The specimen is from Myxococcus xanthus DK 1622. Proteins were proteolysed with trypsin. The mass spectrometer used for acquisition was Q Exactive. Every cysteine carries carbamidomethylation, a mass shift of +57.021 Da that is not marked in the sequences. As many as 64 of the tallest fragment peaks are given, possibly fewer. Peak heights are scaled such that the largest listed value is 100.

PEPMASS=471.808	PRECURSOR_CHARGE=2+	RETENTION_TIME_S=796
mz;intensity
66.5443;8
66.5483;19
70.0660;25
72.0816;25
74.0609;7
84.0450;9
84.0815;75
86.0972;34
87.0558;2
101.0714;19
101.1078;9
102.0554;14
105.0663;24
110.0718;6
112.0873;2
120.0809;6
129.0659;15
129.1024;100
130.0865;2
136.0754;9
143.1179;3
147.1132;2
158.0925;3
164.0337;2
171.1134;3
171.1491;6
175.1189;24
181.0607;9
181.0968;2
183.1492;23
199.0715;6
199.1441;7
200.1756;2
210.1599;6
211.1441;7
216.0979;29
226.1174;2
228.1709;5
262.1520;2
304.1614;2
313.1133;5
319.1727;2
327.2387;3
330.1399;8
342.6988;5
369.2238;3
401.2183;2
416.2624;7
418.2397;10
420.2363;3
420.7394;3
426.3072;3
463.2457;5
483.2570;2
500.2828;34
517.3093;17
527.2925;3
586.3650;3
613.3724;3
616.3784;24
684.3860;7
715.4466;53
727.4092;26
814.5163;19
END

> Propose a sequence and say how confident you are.
KVVVVVGSR
Probability: 99%

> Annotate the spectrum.
175.1189  y1
262.1520  y2
319.1727  y3
418.2397  y4
517.3093  y5
616.3784  y6
715.4466  y7
814.5163  y8
228.1709  b2
327.2387  b3
426.3072  b4
158.0925  y1-NH3
401.2183  y4-NH3
500.2828  y5-NH3
210.1599  b2-H2O
211.1441  b2-NH3
101.1078  a1
200.1756  a2
72.0816  immonium V
84.0815  immonium K-NH3
112.0873  immonium R-NH3

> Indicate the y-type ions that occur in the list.
y1, y2, y3, y4, y5, y6, y7 and y8.

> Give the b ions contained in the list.
b2, b3 and b4.

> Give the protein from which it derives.
Uncharacterized protein (MXAN_3989, Q1D5A4), residues 60 to 68.

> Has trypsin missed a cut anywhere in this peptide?
1 missed: after K1.